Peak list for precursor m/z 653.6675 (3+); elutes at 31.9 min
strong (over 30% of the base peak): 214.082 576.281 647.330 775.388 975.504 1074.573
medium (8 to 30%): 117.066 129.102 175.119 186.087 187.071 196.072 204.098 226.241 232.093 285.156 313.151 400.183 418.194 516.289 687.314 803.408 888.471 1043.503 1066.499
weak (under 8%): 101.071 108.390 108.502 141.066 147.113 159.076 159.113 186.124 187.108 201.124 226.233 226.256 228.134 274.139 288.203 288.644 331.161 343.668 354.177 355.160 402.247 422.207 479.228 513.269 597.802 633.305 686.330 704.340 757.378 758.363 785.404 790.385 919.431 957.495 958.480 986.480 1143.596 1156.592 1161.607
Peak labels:
* 101.07 = Imm-Q
* 129.10 = y1-H2O
* 147.11 = y1
* 159.08 = a1
* 187.07 = b1
* 288.64 = y6++
* 343.67 = y7-H2O++
* 422.21 = y4
* 479.23 = y5
* 576.28 = y6
* 686.33 = y7-H2O
* 687.31 = y7-NH3
* 704.34 = y7
* 785.40 = b6
* 803.41 = y8
* 958.48 = a9
* 986.48 = b9
* 1043.50 = b10
* 1156.59 = b11
Proposed peptide: [+57.0215]-EVKLEESGGGLVQPGGSMK (80%); something unlisted (20%)
Observed mass: 1957.981 Da

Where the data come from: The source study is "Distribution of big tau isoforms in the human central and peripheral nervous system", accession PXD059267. This one is from Homo sapiens. Tissue homogenates; tau immunoprecipitated with antibody cocktail, reduced/alkylated, on-bead trypsin digestion, HLB desalting; nanoLC C18 (HSS T3) 55 min gradient on Orbitrap Exploris 480, positive mode DDA with HCD. Recorded for this sample: material: spinal cord. The proteins had been digested by trypsin. The fragmentation method was HCD, and the measurements were made on Orbitrap Exploris 480.